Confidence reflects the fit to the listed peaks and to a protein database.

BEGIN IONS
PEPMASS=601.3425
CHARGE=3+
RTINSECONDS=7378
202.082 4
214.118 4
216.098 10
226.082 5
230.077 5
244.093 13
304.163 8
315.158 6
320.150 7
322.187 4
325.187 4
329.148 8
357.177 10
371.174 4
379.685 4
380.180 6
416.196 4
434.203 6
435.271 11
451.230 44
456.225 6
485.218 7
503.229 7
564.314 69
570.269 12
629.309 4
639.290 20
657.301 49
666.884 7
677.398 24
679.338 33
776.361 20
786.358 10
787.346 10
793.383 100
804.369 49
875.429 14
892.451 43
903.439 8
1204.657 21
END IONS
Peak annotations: 322.187 y2 | 435.271 y3 | 564.314 y4 | 677.398 y5 | 1204.657 y10 | 666.884 y11^2 | 244.093 b2 | 357.177 b3 | 226.082 b2-H2O | 216.098 a2
Shortlist:
- N[Deamidated]QLLKPTLSEIELFR | tentative, 50%
- NQ[Deamidated]LLKPTLSEIELFR | tentative, 45%
The site of the modification is ambiguous.
Protein match: U5 small nuclear ribonucleoprotein 200 kDa helicase (SNRNP200, O75643)
Position in protein: 1002-1016
Organism: Homo sapiens

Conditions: The biological source of the sample is Homo sapiens. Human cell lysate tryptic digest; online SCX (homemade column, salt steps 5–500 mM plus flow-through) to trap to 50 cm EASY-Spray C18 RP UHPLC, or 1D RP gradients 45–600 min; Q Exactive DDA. Sample details: run type: fraction series; material: cell lysate tryptic digest; method: 2D SCX-RP UHPLC-MS/MS, long gradients; fraction: SCX 100 mM salt step. Peptide fragmentation: HCD.